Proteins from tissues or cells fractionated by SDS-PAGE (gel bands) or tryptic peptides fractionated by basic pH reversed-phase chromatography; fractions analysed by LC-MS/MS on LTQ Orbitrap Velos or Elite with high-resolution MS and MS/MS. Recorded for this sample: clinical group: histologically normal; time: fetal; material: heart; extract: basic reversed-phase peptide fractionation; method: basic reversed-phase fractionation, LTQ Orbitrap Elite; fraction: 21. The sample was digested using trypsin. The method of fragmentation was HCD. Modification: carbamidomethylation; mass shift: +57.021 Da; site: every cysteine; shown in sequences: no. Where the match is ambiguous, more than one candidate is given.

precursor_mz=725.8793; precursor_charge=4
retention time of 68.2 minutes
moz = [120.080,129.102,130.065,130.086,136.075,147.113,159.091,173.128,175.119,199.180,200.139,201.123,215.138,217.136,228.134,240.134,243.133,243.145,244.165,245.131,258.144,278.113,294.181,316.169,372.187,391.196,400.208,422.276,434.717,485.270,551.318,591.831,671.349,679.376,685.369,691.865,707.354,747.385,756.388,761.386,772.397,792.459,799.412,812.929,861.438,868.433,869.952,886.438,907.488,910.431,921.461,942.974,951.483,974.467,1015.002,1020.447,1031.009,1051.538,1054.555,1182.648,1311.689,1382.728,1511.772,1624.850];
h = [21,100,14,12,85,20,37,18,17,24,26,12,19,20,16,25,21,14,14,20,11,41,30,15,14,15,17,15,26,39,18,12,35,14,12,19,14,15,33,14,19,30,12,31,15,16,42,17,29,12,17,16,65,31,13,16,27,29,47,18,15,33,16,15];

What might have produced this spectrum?
(carb)-AKELWQSIYNLEAEKFDLQEKFK, confident, 99%

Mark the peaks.
147.113 = y1 | 294.181 = y2 | 422.276 = y3 | 551.318 = y4 | 679.376 = y5 | 792.459 = y6 | 907.488 = y7 | 1054.555 = y8 | 1182.648 = y9 | 591.831 = y9^2 | 1311.689 = y10 | 1382.728 = y11 | 691.865 = y11^2 | 1511.772 = y12 | 756.388 = y12^2 | 1624.850 = y13 | 812.929 = y13^2 | 869.952 = y14^2 | 951.483 = y15^2 | 1051.538 = y17^2 | 243.145 = b2 | 372.187 = b3 | 485.270 = b4 | 671.349 = b5 | 799.412 = b6 | 400.208 = b6^2 | 886.438 = b7 | 129.102 = y1-H2O | 130.086 = y1-NH3 | 747.385 = y12-H2O^2 | 861.438 = y14-NH3^2 | 942.974 = y15-NH3^2 | 868.433 = b7-H2O | 434.717 = b7-H2O^2 | 173.128 = int. SI-CO | 200.139 = int. NL-CO | 201.123 = int. SI | 215.138 = int. EL-CO | 228.134 = int. NL | 240.134 = int. KE-H2O | 243.133 = int. EL | 258.144 = int. KE | 278.113 = int. YN | 391.196 = int. IYN | 120.080 = imm F | 136.075 = imm Y | 159.091 = imm W

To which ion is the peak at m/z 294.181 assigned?
The ion at m/z 294.181 is y2, corresponding to the last 2 residues (FK), charge 1+.

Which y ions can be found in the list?
y1, y2, y3, y4, y5, y6, y7, y8, y9, y10, y11, y12, y13, y14, y15 and y17.

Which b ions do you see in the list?
b2, b3, b4, b5, b6 and b7.